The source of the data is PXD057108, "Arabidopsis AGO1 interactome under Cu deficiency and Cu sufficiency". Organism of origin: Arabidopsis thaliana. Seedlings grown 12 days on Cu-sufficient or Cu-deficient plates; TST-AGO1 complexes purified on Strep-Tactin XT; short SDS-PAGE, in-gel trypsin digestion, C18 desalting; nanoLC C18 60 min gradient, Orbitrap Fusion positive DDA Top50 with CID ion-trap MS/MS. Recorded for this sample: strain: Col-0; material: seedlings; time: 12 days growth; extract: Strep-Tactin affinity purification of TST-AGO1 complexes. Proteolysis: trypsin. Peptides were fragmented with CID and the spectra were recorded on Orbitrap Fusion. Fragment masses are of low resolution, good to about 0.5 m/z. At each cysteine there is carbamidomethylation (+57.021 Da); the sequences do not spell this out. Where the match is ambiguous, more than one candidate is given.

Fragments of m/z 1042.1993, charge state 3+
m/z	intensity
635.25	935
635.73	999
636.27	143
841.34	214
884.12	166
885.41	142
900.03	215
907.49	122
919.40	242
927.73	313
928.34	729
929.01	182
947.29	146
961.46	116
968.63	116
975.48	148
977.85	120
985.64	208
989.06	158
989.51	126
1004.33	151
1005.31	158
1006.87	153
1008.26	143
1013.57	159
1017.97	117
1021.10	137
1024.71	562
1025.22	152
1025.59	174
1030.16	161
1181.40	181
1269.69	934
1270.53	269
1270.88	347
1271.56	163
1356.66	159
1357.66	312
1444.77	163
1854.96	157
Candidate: QLKPTPVSPDGSTAVDSSSPPSTTELQIQR selected as M+1 (toss-up, 45%); else something unlisted (toss-up, 55%)
Peak identities: 635.73 y11++, 841.34 b17++, 928.34 b19++, 1024.71 b21++, 1269.69 y11, 1270.53 y11 isotope, 1356.66 y12, 1854.96 b19